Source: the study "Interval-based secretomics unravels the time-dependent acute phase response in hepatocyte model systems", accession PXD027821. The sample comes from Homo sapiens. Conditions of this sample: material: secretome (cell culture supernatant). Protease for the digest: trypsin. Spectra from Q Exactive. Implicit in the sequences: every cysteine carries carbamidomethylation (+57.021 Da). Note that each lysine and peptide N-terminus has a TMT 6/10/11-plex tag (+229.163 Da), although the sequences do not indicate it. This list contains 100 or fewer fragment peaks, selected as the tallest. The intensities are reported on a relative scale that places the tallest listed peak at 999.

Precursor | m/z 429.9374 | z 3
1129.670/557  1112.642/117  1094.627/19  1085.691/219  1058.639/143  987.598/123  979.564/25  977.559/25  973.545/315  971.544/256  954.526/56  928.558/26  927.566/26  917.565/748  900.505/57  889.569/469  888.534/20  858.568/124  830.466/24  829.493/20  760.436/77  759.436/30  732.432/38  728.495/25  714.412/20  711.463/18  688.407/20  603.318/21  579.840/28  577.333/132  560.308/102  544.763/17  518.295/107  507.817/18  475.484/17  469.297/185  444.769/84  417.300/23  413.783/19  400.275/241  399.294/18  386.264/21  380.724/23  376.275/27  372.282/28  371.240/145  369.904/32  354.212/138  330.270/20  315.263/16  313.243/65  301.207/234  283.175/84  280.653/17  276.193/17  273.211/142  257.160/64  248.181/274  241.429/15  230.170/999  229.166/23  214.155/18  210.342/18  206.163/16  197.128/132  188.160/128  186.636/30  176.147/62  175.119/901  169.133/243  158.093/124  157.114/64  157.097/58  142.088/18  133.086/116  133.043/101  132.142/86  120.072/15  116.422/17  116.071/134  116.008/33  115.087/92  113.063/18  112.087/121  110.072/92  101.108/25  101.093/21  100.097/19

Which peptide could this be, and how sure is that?
1) AVCKPVR	99%

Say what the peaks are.
112.087: Imm-R-NH3 | 133.043: Imm-C(cam) | 158.093: y_1-NH3 | 175.119: y_1 | 230.170: intact tag | 257.160: y_2-NH3 | 273.211: a_1 | 301.207: b_1 | 354.212: y_3-NH3 | 371.240: y_3 | 372.282: a_2 | 400.275: b_2 | 444.769: y_5^2 | 507.817: b_5^2 | 560.308: b_3 | 728.495: y_4 | 888.534: y_5 | 889.569: a_4 | 917.565: b_4 | 987.598: y_6

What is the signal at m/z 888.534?
What appears at m/z 888.534 is y_5, namely the last 5 residues (CKPVR), charge 1+.

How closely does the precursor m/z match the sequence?
The computed m/z is 429.9372; the error is therefore +0.4 ppm.